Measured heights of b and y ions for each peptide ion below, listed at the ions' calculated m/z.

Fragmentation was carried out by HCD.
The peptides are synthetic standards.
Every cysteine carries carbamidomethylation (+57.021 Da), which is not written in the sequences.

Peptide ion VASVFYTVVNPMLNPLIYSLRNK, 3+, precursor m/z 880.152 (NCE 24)
  147.113,0.017 = y1+
  171.113,0.157 = b2+
  258.145,0.245 = b3+
  261.156,0.018 = y2+
  357.213,0.166 = b4+
  417.257,0.030 = y3+
  504.282,0.137 = b5+
  552.332,0.058 = y9++
  609.354,0.028 = y10++
  617.373,0.046 = y5+
  667.345,0.065 = b6+
  768.393,0.039 = b7+
  779.942,0.566 = y13++
  780.436,0.537 = y6+
  836.964,0.516 = y14++
  867.461,0.047 = b8+
  886.498,1.000 = y15++
  893.520,0.052 = y7+
  966.529,0.026 = b9+
  986.556,0.738 = y17++
  1068.088,0.768 = y18++
  1080.572,0.033 = b10+
  1103.657,0.108 = y9+
  1141.622,0.708 = y19++
  1191.156,0.127 = y20++
  1217.700,0.083 = y10+
  1234.672,0.132 = y21++
  1558.877,0.110 = y13+

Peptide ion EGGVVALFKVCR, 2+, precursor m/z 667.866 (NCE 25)
  175.119,0.095 = y1+
  187.071,0.014 = b2+
  244.093,0.244 = b3+
  335.150,0.161 = y2+
  343.161,0.566 = b4+
  411.736,0.024 = y6++
  434.218,0.281 = y3+
  442.230,0.249 = b5+
  447.255,0.204 = y7++
  496.789,0.542 = y8++
  513.267,0.229 = b6+
  546.323,0.116 = y9++
  562.313,0.380 = y4+
  574.834,0.210 = y10++
  603.345,0.284 = y11++
  626.351,0.181 = b7+
  709.381,0.833 = y5+
  773.419,0.081 = b8+
  822.465,0.584 = y6+
  893.503,1.000 = y7+
  901.514,0.022 = b9+
  992.571,0.614 = y8+
  1000.583,0.041 = b10+
  1091.639,0.014 = y9+
  1148.661,0.017 = y10+
  1160.613,0.030 = b11+

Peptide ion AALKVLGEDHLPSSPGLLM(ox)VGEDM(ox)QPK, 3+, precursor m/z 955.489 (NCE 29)
  143.081,0.093 = b2+
  147.113,0.055 = y1+
  244.166,0.635 = y2+
  256.166,0.228 = b3+
  372.224,0.045 = y3+
  384.261,0.280 = b4+
  483.329,0.666 = b5+
  517.785,0.948 = b10++
  519.260,0.323 = y4+
  533.731,0.083 = y9++
  574.327,0.647 = b11++
  590.273,0.090 = y10++
  596.413,0.479 = b6+
  622.854,0.063 = b12++
  634.286,0.139 = y5+
  666.370,0.165 = b13++
  709.886,0.187 = b14++
  723.852,0.789 = y13++
  763.329,0.140 = y6+
  767.368,0.200 = y14++
  782.477,0.126 = b8+
  786.923,0.192 = b16++
  820.351,0.998 = y7+
  843.465,0.343 = b17++
  859.410,0.659 = y16++
  897.504,0.313 = b9+
  900.007,0.318 = b18++
  915.952,0.091 = y17++
  919.419,0.623 = y8+
  973.524,0.206 = b19++
  1023.059,0.176 = b20++
  1034.563,0.284 = b10+
  1051.569,0.057 = b21++
  1066.454,0.487 = y9+
  1135.027,0.144 = y21++
  1147.647,1.000 = b11+
  1179.538,0.251 = y10+
  1191.569,0.100 = y22++
  1241.104,0.100 = y23++
  1305.151,0.061 = y24++
  1349.644,0.114 = y12+
  1418.764,0.229 = b14+
  1446.697,0.235 = y13+
  1717.813,0.272 = y16+

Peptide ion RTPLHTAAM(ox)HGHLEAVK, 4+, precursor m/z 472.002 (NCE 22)
  147.113,0.252 = y1+
  303.180,0.654 = b5++
  317.218,0.068 = y3+
  348.706,0.057 = y6++
  353.703,0.276 = b6++
  377.216,0.207 = y7++
  378.194,0.066 = b10+++
  389.222,0.054 = b7++
  397.201,0.156 = b11+++
  427.552,0.117 = y12+++
  442.888,0.123 = b12+++
  445.746,0.046 = y8++
  473.238,0.225 = y13+++
  480.582,0.041 = b13+++
  498.258,0.034 = b9++
  523.597,0.232 = b14+++
  547.276,0.712 = b15+++
  554.782,0.176 = y10++
  559.345,0.099 = y5+
  566.788,0.057 = b10++
  580.298,0.187 = b16+++
  590.301,0.295 = y11++
  595.298,0.088 = b11++
  605.352,0.059 = b5+
  640.824,1.000 = y12++
  696.404,0.091 = y6+
  709.354,0.064 = y13++
  753.425,0.049 = y7+
  820.410,0.053 = b15++

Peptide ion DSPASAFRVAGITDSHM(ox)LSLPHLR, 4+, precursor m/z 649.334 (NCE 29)
  175.119,0.270 = y1+
  203.066,0.297 = b2+
  261.661,0.046 = y4++
  288.203,0.141 = y2+
  300.119,0.040 = b3+
  466.235,0.060 = b9++
  522.315,0.402 = y4+
  560.308,0.123 = y9++
  588.314,0.047 = y16+++
  603.824,0.467 = y10++
  635.399,0.072 = y5+
  637.330,0.110 = b13++
  640.348,0.212 = y17+++
  689.370,0.091 = y18+++
  711.862,0.060 = y12++
  713.049,0.254 = y19+++
  722.431,0.250 = y6+
  742.060,0.868 = y20+++
  765.739,0.670 = y21+++
  796.914,0.118 = y14++
  798.090,1.000 = y22+++
  807.406,0.062 = b23+++
  827.101,0.055 = y23+++
  832.433,0.142 = y15++
  835.515,0.219 = y7+
  881.967,0.080 = y16++
  982.550,0.174 = y8+